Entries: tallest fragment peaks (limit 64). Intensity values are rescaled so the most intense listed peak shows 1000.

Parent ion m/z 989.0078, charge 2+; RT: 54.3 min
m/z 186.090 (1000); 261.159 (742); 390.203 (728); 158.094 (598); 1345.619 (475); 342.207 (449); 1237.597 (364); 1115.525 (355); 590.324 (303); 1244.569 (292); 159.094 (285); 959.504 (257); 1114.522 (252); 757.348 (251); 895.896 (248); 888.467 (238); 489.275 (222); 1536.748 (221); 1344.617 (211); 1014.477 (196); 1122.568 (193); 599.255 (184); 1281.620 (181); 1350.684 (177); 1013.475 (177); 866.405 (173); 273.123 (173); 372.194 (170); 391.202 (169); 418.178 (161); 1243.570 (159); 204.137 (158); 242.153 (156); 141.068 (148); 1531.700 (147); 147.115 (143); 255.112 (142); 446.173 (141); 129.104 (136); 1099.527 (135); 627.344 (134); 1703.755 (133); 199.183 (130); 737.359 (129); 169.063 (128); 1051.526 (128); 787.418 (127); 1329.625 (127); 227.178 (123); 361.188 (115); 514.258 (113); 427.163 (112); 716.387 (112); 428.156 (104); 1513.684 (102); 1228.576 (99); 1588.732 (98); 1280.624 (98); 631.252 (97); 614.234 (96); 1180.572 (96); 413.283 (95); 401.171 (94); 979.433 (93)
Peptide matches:
1) LLDVGEIDYATANQLGER (confidence 90%)
Modifications: none; Molecular formula: C85H137N23O31; Error: +8.1 ppm; Bond coverage: 10 of 17; Source protein: Na+/H+ antiporter (RAK27_06485, A0AAW9K1A9); Protein's organism: Carnobacterium maltaromaticum; Neutral mass: 1976.001 Da
Labelled peaks: 361.19 (y3) | 787.42 (y7) | 888.47 (y8) | 959.50 (y9) | 1122.57 (y10) | 1237.60 (y11) | 1350.68 (y12) | 1536.75 (y14) | 227.18 (b2) | 342.21 (b3) | 627.34 (b6) | 158.09 (y1-NH3) | 199.18 (a2) | 401.17 (int(DVGE))

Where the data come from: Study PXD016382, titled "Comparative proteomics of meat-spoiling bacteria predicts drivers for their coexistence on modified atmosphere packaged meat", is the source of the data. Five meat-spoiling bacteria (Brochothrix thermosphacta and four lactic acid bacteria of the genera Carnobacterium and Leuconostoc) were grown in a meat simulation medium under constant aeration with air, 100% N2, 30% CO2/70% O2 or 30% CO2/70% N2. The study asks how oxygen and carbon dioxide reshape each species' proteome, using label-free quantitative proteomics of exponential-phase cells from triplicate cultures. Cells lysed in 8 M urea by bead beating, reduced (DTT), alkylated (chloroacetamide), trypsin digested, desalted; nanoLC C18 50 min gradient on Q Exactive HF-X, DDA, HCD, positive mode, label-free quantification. Recorded for this sample: material: bacterial cells; medium: meat simulation medium; time: exponential growth phase. Digestion was done with trypsin. Tandem mass spectra were obtained on Q Exactive HF-X by means of HCD fragmentation.